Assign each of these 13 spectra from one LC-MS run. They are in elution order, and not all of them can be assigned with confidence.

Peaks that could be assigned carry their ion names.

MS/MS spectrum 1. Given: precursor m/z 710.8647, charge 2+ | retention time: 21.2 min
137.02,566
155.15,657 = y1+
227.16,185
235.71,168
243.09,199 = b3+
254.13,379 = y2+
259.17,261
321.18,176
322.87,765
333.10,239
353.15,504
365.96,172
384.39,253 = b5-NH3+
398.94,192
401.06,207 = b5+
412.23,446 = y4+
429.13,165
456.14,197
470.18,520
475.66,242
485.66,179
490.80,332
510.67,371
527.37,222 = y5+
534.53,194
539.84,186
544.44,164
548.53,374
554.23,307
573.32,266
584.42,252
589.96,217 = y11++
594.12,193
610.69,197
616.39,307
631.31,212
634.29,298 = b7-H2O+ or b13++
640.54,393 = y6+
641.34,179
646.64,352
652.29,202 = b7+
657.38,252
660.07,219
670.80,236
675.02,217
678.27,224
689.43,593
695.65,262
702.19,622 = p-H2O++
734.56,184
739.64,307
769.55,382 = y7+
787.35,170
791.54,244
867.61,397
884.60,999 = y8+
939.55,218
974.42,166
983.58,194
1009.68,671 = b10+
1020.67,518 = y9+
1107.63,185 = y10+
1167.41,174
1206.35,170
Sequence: AGNASK(+8)DEIDSAVK(+8) (confident)

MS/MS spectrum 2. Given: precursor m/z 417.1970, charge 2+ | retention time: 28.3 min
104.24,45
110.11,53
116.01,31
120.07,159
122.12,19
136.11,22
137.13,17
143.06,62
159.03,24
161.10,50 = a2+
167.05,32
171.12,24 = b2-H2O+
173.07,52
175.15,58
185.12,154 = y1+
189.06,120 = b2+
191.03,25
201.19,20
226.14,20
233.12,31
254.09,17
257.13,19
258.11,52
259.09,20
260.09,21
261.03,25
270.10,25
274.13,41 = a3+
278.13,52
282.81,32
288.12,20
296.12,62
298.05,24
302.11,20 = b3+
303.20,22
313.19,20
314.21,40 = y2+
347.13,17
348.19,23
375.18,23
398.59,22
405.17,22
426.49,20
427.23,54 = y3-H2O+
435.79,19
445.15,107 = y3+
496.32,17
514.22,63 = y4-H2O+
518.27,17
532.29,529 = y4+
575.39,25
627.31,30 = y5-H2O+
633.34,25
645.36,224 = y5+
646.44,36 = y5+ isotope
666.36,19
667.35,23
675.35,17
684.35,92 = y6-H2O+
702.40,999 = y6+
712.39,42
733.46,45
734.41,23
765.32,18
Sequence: MGLSMER(+10) (confident)

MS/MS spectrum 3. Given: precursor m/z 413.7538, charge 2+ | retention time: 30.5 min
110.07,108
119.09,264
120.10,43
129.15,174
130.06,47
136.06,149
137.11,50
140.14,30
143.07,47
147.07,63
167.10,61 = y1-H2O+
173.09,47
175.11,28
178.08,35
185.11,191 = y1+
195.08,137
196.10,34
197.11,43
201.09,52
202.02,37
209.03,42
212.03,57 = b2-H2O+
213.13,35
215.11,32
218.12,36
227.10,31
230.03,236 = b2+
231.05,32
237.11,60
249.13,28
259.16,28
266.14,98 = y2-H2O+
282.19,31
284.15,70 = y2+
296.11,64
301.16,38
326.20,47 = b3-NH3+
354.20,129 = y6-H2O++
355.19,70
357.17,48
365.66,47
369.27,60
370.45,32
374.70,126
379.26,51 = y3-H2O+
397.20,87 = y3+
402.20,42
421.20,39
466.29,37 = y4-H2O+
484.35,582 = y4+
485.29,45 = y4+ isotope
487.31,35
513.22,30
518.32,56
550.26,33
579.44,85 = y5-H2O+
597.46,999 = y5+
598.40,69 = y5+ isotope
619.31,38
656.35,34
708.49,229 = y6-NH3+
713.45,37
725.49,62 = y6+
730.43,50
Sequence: TQISLVR(+10) (confident)

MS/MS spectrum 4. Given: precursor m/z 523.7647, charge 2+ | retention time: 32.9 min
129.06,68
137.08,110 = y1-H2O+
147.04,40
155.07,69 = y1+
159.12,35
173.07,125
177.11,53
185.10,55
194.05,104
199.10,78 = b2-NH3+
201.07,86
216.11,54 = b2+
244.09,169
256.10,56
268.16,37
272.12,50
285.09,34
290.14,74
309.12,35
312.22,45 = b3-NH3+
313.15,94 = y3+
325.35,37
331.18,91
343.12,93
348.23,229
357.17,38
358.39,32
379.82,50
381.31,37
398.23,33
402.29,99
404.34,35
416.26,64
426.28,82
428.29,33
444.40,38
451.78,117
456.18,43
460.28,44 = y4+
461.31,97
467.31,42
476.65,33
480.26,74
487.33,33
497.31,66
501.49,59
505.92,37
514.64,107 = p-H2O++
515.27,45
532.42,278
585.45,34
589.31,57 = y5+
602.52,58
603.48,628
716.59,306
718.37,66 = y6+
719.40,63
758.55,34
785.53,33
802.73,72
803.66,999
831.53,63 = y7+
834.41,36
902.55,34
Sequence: TNLEEFASK(+8) (probable)

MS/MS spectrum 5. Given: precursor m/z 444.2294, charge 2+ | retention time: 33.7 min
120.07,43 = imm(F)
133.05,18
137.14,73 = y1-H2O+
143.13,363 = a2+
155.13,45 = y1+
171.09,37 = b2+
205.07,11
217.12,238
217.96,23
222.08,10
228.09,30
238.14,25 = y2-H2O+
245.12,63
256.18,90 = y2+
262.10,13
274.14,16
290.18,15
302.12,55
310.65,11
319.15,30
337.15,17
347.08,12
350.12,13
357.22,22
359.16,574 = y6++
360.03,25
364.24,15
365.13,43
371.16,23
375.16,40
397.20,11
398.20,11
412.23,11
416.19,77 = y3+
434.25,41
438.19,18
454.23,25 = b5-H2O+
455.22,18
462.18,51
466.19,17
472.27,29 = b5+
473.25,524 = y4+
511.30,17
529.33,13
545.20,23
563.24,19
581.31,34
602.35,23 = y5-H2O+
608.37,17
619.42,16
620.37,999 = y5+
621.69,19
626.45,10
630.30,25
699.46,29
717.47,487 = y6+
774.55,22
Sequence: GLPFGC(cam)TK(+8) (confident)

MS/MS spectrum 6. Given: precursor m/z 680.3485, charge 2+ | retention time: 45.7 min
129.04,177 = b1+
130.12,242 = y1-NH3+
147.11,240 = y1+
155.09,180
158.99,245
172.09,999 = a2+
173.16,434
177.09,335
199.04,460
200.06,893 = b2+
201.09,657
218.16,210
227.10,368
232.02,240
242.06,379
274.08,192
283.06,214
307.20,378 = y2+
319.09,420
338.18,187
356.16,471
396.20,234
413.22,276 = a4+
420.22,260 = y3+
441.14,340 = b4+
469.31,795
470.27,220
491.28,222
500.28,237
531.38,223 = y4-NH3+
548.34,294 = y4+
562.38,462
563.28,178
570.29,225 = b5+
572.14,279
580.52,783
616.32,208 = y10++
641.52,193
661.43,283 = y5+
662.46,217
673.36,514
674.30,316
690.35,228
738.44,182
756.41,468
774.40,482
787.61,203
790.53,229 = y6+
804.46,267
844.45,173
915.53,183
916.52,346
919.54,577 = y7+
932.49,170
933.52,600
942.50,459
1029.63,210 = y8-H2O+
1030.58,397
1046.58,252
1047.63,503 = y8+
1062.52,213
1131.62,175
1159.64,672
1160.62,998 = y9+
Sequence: (cam)-AALQEELQLC(cam)K (probable)

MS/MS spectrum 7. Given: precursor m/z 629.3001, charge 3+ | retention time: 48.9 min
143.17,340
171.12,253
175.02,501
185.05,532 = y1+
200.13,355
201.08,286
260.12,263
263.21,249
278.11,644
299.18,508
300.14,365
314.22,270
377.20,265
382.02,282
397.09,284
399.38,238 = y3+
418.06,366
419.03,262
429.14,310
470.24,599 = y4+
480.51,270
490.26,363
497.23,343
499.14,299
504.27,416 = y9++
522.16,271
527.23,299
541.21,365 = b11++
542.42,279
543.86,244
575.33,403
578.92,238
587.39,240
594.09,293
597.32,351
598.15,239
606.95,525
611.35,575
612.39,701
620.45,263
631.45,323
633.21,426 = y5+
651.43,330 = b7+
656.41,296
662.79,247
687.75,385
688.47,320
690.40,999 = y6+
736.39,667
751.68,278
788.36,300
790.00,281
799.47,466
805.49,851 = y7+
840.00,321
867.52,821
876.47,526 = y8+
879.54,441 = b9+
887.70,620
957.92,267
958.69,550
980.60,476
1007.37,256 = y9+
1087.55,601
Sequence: SK(+8)PGAAMVEMADGYAVDR(+10) (confident)

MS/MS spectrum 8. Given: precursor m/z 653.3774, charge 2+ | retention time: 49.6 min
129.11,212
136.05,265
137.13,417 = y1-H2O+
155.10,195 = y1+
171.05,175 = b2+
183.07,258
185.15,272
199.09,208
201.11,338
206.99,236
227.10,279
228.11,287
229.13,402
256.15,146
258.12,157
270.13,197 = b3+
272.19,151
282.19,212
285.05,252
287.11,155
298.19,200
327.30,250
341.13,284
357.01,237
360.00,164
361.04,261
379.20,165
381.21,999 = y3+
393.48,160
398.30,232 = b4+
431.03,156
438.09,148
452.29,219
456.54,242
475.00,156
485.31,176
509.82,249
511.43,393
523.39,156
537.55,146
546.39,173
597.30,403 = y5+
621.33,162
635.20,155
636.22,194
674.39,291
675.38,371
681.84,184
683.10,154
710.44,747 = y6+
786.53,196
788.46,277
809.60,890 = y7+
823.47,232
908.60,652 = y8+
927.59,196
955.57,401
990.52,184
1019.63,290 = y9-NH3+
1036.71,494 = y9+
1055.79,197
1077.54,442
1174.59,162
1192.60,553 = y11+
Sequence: LGVQVVITDPEK(+8) (confident)

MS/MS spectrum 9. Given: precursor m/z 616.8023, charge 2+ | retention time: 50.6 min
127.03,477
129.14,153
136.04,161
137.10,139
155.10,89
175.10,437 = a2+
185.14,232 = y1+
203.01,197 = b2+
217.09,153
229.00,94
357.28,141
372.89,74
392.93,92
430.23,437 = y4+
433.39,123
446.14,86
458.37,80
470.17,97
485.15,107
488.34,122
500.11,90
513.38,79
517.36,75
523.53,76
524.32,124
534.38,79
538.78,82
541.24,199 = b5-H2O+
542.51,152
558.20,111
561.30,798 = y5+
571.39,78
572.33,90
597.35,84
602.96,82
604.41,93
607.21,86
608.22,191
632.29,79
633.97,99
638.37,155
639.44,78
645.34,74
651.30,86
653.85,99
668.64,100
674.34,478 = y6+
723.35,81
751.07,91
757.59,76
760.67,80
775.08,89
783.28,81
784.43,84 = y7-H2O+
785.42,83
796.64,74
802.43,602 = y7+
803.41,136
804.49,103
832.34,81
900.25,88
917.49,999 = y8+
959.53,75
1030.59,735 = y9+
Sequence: AMLDQLMGTSR(+10) (confident)

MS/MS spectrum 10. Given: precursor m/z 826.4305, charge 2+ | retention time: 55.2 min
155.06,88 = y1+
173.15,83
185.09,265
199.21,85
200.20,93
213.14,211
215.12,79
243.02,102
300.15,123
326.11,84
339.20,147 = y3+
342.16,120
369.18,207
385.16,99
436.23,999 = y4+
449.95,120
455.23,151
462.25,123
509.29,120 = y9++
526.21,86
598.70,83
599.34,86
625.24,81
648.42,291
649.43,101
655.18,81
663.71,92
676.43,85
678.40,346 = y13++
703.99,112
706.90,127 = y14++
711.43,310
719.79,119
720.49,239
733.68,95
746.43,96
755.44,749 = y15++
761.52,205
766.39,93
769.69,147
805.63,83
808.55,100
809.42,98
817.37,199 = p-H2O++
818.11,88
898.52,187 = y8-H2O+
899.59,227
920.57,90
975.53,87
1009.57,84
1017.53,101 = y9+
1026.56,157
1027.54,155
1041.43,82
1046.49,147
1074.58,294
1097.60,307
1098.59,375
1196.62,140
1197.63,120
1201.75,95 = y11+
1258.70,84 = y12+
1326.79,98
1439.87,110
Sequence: AAPGPGPSTFSFVPPSK(+8) (confident)

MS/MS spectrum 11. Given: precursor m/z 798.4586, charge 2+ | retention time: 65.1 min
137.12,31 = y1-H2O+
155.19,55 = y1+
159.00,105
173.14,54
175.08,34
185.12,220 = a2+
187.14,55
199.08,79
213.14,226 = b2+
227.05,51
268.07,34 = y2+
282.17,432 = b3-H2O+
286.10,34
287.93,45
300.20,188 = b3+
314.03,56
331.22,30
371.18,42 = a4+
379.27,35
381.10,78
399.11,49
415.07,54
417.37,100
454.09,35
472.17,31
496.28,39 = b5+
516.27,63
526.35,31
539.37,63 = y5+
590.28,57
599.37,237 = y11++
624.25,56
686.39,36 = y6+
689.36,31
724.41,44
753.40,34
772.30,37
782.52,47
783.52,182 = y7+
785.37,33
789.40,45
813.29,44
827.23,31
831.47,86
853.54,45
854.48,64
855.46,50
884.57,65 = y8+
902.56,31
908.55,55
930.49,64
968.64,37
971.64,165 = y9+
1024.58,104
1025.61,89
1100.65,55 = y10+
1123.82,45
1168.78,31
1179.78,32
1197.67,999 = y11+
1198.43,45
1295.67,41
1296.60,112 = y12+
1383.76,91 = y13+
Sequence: VLSVPESTPFTAVLK(+8) (confident)

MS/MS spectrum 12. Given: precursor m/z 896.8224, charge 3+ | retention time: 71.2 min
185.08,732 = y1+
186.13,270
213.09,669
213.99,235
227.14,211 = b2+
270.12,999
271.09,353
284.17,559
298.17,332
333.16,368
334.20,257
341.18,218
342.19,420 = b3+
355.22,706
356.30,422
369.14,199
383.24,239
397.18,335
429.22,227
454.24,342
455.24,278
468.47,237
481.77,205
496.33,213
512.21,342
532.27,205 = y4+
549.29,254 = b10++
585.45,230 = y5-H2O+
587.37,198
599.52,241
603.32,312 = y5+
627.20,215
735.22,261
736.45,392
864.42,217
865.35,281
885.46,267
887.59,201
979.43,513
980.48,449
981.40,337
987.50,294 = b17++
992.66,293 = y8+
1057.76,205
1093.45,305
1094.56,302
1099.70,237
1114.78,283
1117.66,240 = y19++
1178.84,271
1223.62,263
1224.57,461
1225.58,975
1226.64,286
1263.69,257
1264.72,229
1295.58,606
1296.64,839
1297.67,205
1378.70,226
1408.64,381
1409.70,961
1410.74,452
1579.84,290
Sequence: LLDLSSNQLIDENQLYLIAHLPR(+10) (likely)

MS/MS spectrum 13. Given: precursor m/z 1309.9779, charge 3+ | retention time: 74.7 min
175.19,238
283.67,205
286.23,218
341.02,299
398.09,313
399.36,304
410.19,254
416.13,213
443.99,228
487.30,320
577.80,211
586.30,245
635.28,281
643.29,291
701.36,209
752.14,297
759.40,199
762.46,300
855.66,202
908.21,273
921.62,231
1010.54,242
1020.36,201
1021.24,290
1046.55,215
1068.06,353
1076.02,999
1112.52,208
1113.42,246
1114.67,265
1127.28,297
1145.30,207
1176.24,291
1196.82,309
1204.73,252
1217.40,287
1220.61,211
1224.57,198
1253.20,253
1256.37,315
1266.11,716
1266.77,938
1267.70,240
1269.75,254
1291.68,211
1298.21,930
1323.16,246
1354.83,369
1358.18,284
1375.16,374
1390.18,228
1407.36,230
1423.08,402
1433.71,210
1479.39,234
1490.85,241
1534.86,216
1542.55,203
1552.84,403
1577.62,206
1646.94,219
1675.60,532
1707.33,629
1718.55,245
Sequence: not identified

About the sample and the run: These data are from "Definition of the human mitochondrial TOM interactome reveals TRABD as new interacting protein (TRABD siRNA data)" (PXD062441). Sample origin: Homo sapiens. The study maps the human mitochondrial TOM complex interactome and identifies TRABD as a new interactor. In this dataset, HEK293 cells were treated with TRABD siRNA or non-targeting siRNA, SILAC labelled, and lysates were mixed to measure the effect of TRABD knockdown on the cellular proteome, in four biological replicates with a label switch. The sample: strain: HEK293 Flp-In T-REx; material: whole cell lysate; medium: SILAC DMEM high glucose with 10% dialyzed FBS; time: 72 h after siRNA transfection; silac mix: TRABD siRNA versus non-targeting siRNA. Enzyme: trypsin. Spectra from Orbitrap Ascend, fragmentation method HCD. Low-resolution MS/MS; allow 0.5 m/z on fragment masses.